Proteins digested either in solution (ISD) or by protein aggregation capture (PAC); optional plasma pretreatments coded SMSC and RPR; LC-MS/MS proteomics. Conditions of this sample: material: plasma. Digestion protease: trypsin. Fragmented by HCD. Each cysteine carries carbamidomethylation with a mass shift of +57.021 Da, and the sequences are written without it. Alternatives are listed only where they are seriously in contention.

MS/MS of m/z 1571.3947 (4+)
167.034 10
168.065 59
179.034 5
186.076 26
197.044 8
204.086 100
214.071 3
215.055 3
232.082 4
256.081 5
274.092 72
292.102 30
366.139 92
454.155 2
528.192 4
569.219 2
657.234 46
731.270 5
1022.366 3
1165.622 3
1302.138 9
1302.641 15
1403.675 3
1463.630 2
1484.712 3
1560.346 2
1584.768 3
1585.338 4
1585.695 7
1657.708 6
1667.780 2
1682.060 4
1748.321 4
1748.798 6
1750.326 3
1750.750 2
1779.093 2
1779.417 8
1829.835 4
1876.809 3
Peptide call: unidentified
Precursor neutral mass: 6281.550 Da